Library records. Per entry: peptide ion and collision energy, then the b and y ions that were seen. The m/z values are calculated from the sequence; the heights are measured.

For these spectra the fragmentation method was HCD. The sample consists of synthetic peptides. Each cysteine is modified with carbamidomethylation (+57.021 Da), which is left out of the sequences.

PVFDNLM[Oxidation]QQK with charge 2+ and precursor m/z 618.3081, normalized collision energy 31
147.113	49	y1
197.128	100	b2
275.171	8	y2
344.197	14	b3
403.230	13	y3
459.224	15	b4
520.247	6	y8++
550.265	22	y4
569.782	3	y9++
573.267	6	b5
663.349	10	y5
777.392	24	y6
833.386	3	b7
892.419	31	y7
961.445	3	b8
1039.488	94	y8
1138.556	21	y9

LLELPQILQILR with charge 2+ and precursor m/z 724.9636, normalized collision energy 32
175.119	10	y1
227.175	100	b2
288.203	5	y2
356.218	66	b3
401.287	4	y3
469.302	4	b4
490.816	25	y8++
529.346	7	y4
547.358	2	y9++
642.430	10	y5
694.413	1	b6
755.514	10	y6
883.572	6	y7
980.625	73	y8
1093.709	7	y9
1222.752	9	y10

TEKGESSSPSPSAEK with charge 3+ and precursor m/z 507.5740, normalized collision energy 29
147.113	9	y1
231.098	10	b2
266.142	12	y5++
316.648	2	b6++
347.193	3	y3
358.185	88	y7++
359.193	2	b3
401.701	10	y8++
403.680	3	b8++
434.225	7	y4
531.277	79	y5
545.257	8	b5
581.765	6	y12++
618.309	46	y6
632.289	11	b6
715.362	100	y7
719.321	17	b7
802.394	8	y8
806.353	24	b8

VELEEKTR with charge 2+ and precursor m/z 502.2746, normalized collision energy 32
175.119	6	y1
229.118	49	b2
276.167	7	y2
342.202	6	b3
388.219	36	y6++
404.262	14	y3
452.740	20	y7++
533.304	38	y4
662.347	55	y5
775.431	100	y6
904.473	36	y7

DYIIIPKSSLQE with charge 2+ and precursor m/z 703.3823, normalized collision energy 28
148.060	5	y1
276.119	6	y2
279.098	61	b2
392.182	85	b3
394.711	1	y7++
451.253	1	y8++
505.266	42	b4
563.267	2	y5
618.350	6	b5
691.362	3	y6
788.415	100	y7
901.499	36	y8
1014.583	27	y9
1127.667	4	y10
1130.646	2	b10

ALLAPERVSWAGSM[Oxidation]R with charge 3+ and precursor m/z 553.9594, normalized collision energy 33
175.119	4	y1
185.128	54	b2
298.213	27	b3
369.250	3	b4
466.208	7	y4
533.267	5	y9++
537.245	5	y5
597.788	2	y10++
646.314	100	y11++
681.833	61	y12++
723.324	2	y6
738.375	79	y13++
794.917	2	y14++
810.356	2	y7
909.425	1	y8
937.547	1	b9

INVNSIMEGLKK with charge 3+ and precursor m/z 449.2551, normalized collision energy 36
147.113	24	y1
223.160	2	y4++
228.134	62	b2
275.208	57	y2
327.203	12	b3
353.202	6	y6++
388.292	11	y3
409.744	2	y7++
441.246	6	b4
445.313	67	y4
453.260	4	y8++
528.278	15	b5
574.356	54	y5
641.362	2	b6
705.396	100	y6
818.480	22	y7
905.512	33	y8
1019.555	35	y9